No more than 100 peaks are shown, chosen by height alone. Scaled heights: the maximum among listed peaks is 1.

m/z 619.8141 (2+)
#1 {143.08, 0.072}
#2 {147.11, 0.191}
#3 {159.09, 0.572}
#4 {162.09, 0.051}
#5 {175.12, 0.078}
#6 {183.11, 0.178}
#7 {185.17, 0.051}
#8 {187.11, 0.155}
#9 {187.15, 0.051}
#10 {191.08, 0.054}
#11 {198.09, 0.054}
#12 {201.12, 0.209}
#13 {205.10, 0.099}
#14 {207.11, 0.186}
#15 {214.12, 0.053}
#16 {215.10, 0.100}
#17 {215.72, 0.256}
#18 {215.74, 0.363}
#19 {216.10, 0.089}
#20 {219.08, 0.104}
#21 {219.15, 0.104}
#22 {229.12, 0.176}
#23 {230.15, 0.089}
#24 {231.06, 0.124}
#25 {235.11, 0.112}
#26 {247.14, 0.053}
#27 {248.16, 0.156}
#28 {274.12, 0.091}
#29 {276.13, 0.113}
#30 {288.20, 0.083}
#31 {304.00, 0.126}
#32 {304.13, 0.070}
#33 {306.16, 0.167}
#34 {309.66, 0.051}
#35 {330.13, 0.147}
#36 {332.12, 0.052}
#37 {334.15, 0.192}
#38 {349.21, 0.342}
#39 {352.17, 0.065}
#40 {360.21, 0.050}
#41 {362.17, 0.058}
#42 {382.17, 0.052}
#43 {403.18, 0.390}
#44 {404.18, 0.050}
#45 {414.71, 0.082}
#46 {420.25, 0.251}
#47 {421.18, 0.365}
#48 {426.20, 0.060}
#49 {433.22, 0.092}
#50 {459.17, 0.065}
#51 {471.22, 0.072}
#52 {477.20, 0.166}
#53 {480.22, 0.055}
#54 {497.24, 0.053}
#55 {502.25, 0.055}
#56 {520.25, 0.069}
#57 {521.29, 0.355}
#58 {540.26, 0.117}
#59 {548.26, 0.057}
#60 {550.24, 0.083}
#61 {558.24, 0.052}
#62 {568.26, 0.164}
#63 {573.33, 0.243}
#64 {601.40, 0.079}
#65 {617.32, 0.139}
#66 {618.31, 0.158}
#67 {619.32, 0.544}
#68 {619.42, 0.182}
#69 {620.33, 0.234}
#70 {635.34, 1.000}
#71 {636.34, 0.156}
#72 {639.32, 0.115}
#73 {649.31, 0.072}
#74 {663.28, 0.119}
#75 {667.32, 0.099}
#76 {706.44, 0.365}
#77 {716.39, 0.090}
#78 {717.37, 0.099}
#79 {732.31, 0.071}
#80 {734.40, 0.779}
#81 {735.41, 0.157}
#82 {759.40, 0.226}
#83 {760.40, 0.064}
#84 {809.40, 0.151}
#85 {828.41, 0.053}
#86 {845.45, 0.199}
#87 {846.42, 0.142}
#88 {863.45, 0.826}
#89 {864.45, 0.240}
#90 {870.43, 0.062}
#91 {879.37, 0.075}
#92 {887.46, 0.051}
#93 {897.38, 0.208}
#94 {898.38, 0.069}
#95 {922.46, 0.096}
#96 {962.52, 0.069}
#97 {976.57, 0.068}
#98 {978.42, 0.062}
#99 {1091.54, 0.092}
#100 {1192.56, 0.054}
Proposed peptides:
* FGFQWPDTLK - 0.90
Modified residues: none
Chemical formula: C61H83N13O15
Cleavages seen: 6 of 9
Residues the ladder does not order: P6-L9
Annotated peaks:
* 147.11 = y1
* 159.09 = imm. W
* 205.10 = b2
* 334.15 = b3-18
* 352.17 = b3
* 480.22 = b4
* 573.33 = y5
* 759.40 = y6
* 760.40 = y6 M+1
* 870.43 = y7-17
* 887.46 = y7
* 1091.54 = y9

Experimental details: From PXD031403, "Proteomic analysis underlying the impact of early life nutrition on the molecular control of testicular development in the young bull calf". Sample: Bos taurus. The digest was prepared with trypsin. Instrument: Q Exactive (fragmentation by HCD).